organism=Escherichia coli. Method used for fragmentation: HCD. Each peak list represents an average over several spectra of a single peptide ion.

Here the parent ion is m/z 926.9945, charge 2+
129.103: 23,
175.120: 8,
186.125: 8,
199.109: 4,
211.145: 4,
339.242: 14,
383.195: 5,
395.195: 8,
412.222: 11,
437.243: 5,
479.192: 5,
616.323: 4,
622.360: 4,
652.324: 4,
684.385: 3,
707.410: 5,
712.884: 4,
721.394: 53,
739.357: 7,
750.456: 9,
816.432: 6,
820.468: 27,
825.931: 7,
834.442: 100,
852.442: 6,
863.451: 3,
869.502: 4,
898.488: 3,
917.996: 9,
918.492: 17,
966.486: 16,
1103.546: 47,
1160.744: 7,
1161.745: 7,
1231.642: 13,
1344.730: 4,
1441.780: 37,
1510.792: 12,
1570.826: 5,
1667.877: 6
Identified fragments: y14^2 834.442; y12^2 721.394; y9 1103.546; y12 1441.780; prec-17^2 918.492; y8 966.486; PLK internal 339.242; y10 1231.642; b4 412.222; b7 750.456; prec-18^2 917.996; b2 186.125; b4-17 395.195; y1 175.120; y6 739.357; y14-17^2 825.931; y14 1667.877; y7 852.442; PEPL internal 437.243; y13 1570.826; y10^2 616.323; PL internal 211.145; b8-18 869.502; y12-17^2 712.884; b6 622.360; y11 1344.730; y5 652.324; y15^2 898.488
Rank 1: GKPEPLKHNLSGFWSR (99%)
Formula: C85H129N25O22; Backbone bonds with an ion: 12 of 15; Species: Escherichia coli; Stretches of unproven order: G12-S15